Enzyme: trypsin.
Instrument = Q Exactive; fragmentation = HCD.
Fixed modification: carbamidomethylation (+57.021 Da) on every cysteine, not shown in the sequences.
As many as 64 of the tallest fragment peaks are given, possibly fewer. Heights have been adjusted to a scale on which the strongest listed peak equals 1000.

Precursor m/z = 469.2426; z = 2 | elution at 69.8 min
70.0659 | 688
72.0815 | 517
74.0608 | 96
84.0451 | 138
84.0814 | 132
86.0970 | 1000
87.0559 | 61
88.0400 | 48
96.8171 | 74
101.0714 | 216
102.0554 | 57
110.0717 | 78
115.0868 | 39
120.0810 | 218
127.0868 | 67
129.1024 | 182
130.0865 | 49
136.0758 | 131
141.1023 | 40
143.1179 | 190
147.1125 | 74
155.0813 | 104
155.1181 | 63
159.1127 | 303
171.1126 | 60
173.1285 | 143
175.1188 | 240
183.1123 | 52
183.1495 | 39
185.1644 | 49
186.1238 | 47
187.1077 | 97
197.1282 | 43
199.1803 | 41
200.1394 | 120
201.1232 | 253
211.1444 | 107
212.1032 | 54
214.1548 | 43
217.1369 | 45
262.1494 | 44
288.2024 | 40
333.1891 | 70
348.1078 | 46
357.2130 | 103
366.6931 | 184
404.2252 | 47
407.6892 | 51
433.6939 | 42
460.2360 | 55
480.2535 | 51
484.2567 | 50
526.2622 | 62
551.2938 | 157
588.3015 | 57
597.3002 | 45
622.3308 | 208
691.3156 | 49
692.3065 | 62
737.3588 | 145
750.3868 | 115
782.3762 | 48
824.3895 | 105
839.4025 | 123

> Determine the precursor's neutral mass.
936.471 Da, obtained as 2 × (m/z − 1.00728).

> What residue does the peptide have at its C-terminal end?
R = arginine.

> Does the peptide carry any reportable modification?
None to report.

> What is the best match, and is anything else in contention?
LSDAFQTR - very high, 99%

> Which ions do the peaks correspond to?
{"y(1)": 175.1188, "y(3)": 404.2252, "y(4)": 551.2938, "y(5)": 622.3308, "y(6)": 737.3588, "y(7)": 824.3895, "b(2)": 201.1232, "b(2)-H2O": 183.1123, "a(2)": 173.1285, "precursor-H2O++": 460.2360, "immonium T": 74.0608, "immonium Q-NH3": 84.0451, "immonium L/I": 86.0970, "immonium D": 88.0400, "immonium Q": 101.0714, "immonium F": 120.0810}

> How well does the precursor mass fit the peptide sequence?
The m/z should be 469.2405 in theory, so the error is +4.4 ppm.